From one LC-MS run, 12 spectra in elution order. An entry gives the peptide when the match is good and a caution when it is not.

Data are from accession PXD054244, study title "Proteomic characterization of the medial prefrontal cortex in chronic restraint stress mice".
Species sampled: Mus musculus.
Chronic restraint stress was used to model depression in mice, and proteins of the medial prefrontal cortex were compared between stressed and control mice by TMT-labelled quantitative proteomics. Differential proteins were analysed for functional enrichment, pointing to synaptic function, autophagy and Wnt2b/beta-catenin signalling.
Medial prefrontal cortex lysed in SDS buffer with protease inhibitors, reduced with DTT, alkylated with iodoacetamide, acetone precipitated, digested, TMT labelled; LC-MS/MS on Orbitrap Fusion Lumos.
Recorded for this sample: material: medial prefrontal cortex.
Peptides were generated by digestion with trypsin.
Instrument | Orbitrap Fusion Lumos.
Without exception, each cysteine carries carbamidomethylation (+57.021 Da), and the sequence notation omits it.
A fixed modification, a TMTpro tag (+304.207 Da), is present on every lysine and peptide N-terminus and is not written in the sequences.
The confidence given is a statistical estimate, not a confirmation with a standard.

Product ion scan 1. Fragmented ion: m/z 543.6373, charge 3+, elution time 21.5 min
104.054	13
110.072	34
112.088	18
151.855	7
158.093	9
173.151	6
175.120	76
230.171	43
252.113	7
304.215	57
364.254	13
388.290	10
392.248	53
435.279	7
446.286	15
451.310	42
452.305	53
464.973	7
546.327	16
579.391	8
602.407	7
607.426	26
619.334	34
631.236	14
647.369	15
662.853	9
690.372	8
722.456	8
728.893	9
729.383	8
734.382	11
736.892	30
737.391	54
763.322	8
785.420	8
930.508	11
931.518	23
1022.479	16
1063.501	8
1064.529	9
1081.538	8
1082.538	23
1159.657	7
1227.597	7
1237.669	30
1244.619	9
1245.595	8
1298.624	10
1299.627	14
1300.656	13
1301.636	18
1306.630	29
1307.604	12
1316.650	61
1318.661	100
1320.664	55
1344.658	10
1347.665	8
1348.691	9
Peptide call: SPGTMEDKR
Assignment confidence: 99%
Theoretical neutral mass: 1627.8849 Da; Matched intensity: 31%; Cleavages seen: 6 of 8
Peak annotations: immonium M (104.054), immonium R-NH3 (112.088), y1-NH3 (158.093), y1 (175.120), y2++ (304.215), a1 (364.254), b1 (392.248), b3 (546.327), y2 (607.426), y8++ (619.334), b4 (647.369), y3 (722.456), b7 (1022.479), y8 (1237.669)

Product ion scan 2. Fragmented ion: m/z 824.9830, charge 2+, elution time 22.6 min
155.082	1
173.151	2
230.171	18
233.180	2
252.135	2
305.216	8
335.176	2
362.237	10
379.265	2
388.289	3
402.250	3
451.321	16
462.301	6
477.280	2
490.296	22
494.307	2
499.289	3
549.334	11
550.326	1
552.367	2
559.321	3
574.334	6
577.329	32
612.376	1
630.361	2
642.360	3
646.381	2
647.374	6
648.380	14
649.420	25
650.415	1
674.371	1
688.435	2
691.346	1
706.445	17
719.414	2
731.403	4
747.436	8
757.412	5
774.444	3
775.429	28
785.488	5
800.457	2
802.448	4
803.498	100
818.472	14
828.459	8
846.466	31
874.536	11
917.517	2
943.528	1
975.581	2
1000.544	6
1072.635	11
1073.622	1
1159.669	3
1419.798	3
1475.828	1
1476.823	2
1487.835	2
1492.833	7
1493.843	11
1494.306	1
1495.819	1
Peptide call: GQSPTAPGPTK
Assignment confidence: 99%
Theoretical neutral mass: 1647.9441 Da; Matched intensity: 76%; Cleavages seen: 10 of 10
Peak annotations: int. PG (155.082), int. PGP (252.135), tag ion (305.216), b1 (362.237), y5++ (402.250), y1 (451.321), a2 (462.301), b2 (490.296), a3 (549.334), y2 (552.367), b3-H2O (559.321), b3 (577.329), y3 (649.420), y4-H2O (688.435), y4 (706.445), a5 (747.436), b5-H2O (757.412), b5 (775.429), y5-H2O (785.488), y5 (803.498), a6 (818.472), b6-H2O (828.459), b6 (846.466), y6 (874.536), b7 (943.528), y7 (975.581), b8 (1000.544), y8 (1072.635), y9 (1159.669)

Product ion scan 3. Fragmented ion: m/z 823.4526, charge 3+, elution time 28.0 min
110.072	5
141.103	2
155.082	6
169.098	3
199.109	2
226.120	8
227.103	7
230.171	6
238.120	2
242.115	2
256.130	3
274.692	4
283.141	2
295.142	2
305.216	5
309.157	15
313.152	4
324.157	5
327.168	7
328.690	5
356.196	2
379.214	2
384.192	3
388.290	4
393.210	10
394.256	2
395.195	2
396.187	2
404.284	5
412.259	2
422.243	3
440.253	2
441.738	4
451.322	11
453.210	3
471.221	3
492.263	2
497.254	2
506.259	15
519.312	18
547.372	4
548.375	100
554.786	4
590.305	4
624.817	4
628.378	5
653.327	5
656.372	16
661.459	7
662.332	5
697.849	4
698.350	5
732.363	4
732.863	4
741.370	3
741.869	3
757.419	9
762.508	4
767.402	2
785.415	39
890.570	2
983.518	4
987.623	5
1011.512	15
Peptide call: VYLHTRQDASLTLTTTGMR
Assignment confidence: 60%
Runners-up: VNHEPEPASGASPGATIPK with an M+1 precursor (confidence 15%)
Another sequence also explains some of the peaks.
Peak annotations (best match): immonium H (110.072), y5++ (283.141), tag ion (305.216), b1 (404.284), y12-H2O++ (624.817), y13++ (697.849), y13++ M+1 (698.350), y14-NH3++ (767.402)

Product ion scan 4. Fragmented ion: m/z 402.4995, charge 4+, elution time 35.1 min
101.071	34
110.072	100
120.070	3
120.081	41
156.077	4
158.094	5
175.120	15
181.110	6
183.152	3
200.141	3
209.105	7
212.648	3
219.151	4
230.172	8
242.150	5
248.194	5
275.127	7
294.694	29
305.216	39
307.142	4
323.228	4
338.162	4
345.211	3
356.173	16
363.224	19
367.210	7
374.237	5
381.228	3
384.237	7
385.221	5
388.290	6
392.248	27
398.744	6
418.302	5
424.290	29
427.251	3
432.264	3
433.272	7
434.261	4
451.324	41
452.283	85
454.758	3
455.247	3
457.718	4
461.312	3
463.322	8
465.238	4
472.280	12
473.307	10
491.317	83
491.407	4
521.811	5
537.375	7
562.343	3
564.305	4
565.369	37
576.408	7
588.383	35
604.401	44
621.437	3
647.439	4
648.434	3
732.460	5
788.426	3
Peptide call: FLVFAHHK
Assignment confidence: 99%
Theoretical neutral mass: 1605.9641 Da; Matched intensity: 57%; Cleavages seen: 7 of 7
Peak annotations: immonium H (110.072), immonium F (120.081), int. AH-CO (181.110), int. AH (209.105), int. HH (275.127), y2++ (294.694), tag ion (305.216), int. FAH (356.173), y3++ (363.224), y4++ (398.744), a1 (424.290), y1 (451.324), b1 (452.283), y5++ (472.280), y6++ (521.811), a2 (537.375), b2 (565.369), y2 (588.383)

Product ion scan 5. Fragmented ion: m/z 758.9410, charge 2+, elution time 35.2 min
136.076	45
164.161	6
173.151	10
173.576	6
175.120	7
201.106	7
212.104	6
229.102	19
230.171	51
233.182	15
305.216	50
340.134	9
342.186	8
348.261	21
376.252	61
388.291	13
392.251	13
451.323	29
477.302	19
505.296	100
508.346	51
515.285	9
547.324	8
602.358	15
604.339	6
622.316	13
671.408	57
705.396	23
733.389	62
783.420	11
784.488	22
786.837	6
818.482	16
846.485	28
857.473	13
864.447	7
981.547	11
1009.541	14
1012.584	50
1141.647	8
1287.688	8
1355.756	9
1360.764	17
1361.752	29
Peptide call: AEPMIYGK
Assignment confidence: 99%
Theoretical neutral mass: 1515.8616 Da; Matched intensity: 73%; Cleavages seen: 7 of 7
Peak annotations: immonium Y (136.076), int. PM-CO (201.106), int. PM (229.102), tag ion (305.216), int. PMI (342.186), a1 (348.261), b1 (376.252), y1 (451.323), a2 (477.302), b2 (505.296), y2 (508.346), b3 (602.358), y3 (671.408), a4 (705.396), b4 (733.389), y4 (784.488), a5 (818.482), b5 (846.485), a6 (981.547), b6 (1009.541), y6 (1012.584), y7 (1141.647)

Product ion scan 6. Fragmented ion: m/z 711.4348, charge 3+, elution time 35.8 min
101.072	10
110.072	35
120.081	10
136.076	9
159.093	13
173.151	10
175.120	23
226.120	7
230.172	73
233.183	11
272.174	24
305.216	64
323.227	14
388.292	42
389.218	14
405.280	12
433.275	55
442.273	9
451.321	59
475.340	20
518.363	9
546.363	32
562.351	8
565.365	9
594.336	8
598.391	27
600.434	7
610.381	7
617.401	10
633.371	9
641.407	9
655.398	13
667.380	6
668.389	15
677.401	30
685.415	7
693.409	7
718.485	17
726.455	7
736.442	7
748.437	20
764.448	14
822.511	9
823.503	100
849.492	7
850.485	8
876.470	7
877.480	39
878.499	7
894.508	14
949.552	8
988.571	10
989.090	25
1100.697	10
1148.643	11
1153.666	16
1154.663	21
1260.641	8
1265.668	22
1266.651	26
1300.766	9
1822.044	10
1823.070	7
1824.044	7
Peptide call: QLMAEKPQFK
Assignment confidence: 99%
Theoretical neutral mass: 2131.2645 Da; Matched intensity: 42%; Cleavages seen: 9 of 9
Peak annotations: immonium Q (101.072), immonium F (120.081), tag ion (305.216), a1 (405.280), b1 (433.275), y1 (451.321), a2 (518.363), b2 (546.363), y2 (598.391), b6++ (655.398), b3 (677.401), y3 (726.455), b4 (748.437), y4 (823.503), a5 (849.492), b5 (877.480)

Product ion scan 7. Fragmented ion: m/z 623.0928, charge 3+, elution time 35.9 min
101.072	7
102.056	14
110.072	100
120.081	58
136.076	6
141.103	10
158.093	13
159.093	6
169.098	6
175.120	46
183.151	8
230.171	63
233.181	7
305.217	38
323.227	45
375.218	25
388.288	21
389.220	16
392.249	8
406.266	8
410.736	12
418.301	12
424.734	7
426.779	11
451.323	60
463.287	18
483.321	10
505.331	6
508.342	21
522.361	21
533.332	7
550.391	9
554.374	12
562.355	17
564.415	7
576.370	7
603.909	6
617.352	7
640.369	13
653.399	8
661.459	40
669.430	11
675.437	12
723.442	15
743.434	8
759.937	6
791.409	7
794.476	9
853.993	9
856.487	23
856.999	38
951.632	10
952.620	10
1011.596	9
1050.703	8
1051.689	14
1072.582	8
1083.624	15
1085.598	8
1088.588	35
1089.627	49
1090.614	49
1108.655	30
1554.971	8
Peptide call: GTVIKVPLK
Assignment confidence: 90%
Theoretical neutral mass: 1866.2488 Da; Matched intensity: 17%; Cleavages seen: 7 of 8
Peak annotations: tag ion (305.217), y1 (451.323), b2 (463.287), b5++ (554.374), b3 (562.355), y2 (564.415), b6++ (603.909), y3 (661.459), b4 (675.437)

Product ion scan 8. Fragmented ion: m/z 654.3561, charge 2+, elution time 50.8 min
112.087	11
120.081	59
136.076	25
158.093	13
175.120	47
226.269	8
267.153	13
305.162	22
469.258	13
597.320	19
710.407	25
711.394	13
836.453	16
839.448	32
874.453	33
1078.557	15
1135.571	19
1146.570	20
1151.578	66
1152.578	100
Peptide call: EYLEFFR
Assignment confidence: 98%
Theoretical neutral mass: 1306.6882 Da; Matched intensity: 55%; Cleavages seen: 5 of 6
Peak annotations: immonium R-NH3 (112.087), immonium F (120.081), immonium Y (136.076), y1-NH3 (158.093), y1 (175.120), y2-NH3 (305.162), y3 (469.258), b2 (597.320), b3 (710.407), y5 (711.394), b4 (839.448), y6 (874.453)

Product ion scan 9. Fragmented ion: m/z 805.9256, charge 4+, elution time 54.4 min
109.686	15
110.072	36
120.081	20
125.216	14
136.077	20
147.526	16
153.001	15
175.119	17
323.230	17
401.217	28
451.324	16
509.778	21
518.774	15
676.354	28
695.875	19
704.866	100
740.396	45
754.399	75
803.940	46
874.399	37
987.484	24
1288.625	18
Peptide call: HVDAHATLSDGVVVQVMGLLSNSGQPER
Assignment confidence: 90%
Theoretical neutral mass: 3219.6631 Da; Matched intensity: 69%; Cleavages seen: 10 of 27
Peak annotations: immonium H (110.072), y1 (175.119), y3 (401.217), b7-H2O++ (509.778), b7++ (518.774), b10++ (676.354), b11++ (704.866), b12++ (754.399), b13++ (803.940), y8 (874.399), y9 (987.484), y12 (1288.625)

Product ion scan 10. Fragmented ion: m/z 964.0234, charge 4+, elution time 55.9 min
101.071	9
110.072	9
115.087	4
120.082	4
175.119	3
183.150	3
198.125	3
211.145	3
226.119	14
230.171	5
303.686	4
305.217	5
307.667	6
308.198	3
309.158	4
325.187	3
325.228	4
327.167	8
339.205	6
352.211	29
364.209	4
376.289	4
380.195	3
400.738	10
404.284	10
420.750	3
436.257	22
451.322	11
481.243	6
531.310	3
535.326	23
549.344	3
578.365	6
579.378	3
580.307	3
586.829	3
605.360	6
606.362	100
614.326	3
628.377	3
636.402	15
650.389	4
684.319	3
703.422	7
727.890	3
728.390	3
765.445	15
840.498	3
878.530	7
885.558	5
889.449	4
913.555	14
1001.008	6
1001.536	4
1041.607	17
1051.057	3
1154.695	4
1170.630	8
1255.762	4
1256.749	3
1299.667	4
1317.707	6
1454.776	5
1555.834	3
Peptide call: VMAPPLQITPQTATVAFDNVHFEYIEGQK
Assignment confidence: 99%
Theoretical neutral mass: 3852.0417 Da; Matched intensity: 74%; Cleavages seen: 17 of 28
Peak annotations: immonium Q (101.071), immonium H (110.072), immonium F (120.082), int. PL-CO (183.150), int. PQ-CO (198.125), int. PL (211.145), int. PQ (226.119), tag ion (305.217), int. PPL (308.198), int. TPQ-H2O (309.158), int. TPQ (327.167), int. PLQ (339.205), a1 (376.289), b1 (404.284), int. PPLQ (436.257), y1 (451.322), b2 (535.326), int. PPLQI (549.344), a3 (578.365), y2 (579.378), b3 (606.362), y3 (636.402), int. PPLQIT (650.389), b4 (703.422), y9++ (727.890), y9++ M+1 (728.390), y4 (765.445), y5 (878.530), a6 (885.558), b6 (913.555), y14++ (1001.008), b7 (1041.607), b8 (1154.695), y7 (1170.630), y20++ (1299.667), y8 (1317.707), y9 (1454.776)

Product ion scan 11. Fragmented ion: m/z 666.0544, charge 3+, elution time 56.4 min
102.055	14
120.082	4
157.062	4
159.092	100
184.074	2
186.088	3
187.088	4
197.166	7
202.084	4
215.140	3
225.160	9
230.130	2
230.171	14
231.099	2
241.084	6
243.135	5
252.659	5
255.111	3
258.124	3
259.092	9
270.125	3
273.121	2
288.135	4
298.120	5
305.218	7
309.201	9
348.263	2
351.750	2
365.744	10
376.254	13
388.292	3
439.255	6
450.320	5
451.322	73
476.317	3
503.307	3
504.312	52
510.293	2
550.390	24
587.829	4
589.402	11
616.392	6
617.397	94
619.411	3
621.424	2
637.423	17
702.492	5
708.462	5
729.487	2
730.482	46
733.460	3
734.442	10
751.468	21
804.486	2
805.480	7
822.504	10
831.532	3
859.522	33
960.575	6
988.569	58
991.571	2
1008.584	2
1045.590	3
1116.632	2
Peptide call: AQLIEEWANSVK
Assignment confidence: 99%
Theoretical neutral mass: 1995.1286 Da; Matched intensity: 83%; Cleavages seen: 11 of 11
Peak annotations: immonium E (102.055), immonium W (159.092), int. NS-H2O (184.074), int. AN (186.088), int. NS (202.084), int. IE-CO (215.140), int. WA-CO (230.130), int. EE-CO (231.099), int. EE-H2O (241.084), int. IE (243.135), int. ANS-H2O (255.111), int. WA (258.124), int. EE (259.092), int. ANS (273.121), tag ion (305.218), b1 (376.254), y1 (451.322), a2 (476.317), b2 (504.312), y2 (550.390), a3 (589.402), b3 (617.397), y3-H2O (619.411), y3 (637.423), b4 (730.482), y4-H2O (733.460), y4-NH3 (734.442), y4 (751.468), y5-H2O (804.486), y5-NH3 (805.480), y5 (822.504), a5 (831.532), b5 (859.522), a6 (960.575), b6 (988.569), y6 (1008.584)

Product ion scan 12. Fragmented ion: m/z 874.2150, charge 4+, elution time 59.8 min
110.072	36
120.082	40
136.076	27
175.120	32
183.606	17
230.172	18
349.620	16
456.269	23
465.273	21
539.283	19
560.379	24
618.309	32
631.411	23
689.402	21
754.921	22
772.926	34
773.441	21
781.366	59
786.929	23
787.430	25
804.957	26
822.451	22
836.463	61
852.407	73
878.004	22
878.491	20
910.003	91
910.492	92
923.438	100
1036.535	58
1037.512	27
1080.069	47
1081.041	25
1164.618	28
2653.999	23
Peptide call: AALAGGTTM(ox)ILDHVFPDAGVSLLAAYEQWR
Assignment confidence: 90%
Theoretical neutral mass: 3492.8036 Da; Matched intensity: 60%; Cleavages seen: 12 of 29
Peak annotations: immonium H (110.072), immonium F (120.082), immonium Y (136.076), y1 (175.120), b3 (560.379), y4 (618.309), b4 (631.411), y5 (781.366), b13++ (786.929), b13++ M+1 (787.430), b14++ (836.463), y6 (852.407), b15++ (910.003), y7 (923.438), y8 (1036.535), b19++ (1080.069)